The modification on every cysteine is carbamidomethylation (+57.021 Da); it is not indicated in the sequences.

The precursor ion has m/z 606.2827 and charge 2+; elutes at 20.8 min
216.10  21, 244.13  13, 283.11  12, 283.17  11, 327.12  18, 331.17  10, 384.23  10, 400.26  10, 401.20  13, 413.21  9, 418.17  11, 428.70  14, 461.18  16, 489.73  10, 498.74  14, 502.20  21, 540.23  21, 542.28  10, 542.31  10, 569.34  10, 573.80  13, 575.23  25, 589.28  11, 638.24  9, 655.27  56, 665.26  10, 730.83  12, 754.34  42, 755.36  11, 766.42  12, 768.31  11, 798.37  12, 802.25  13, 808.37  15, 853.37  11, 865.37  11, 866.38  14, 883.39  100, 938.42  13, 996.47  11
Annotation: 655.27 (y(5)) | 754.34 (y(6) +V) | 883.39 (y(7) +E) | 996.47 (y(8) +I) | 498.74 (y(8)++) | 638.24 (y(5)-NH3) | 865.37 (y(7)-H2O) | 489.73 (y(8)-H2O++)
Interpretation: SGAIEVDDYSR
Est. probability: 90%
Formula: C50H78N14O21
Theoretical neutral mass: 1210.5466 Da
Error: +3.5 ppm
Matched intensity: 38%
Order not fixed by the main ion series: S1-A3, D7-R11

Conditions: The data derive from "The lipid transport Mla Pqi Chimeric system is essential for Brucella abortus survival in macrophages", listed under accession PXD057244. Taxonomy: Brucella abortus. Cells lysed with DDM buffer and sonicated; avidin blocking; MpcA-StrepTag affinity purification on MagStrep XT beads; FASP tryptic digestion; LC-MS/MS on a timsTOF Pro. Experimental condition: material: cell lysate; extract: Strep-tag affinity pull-down of MpcA (MagStrep XT beads). enzyme=trypsin. Spectra from timsTOF Pro.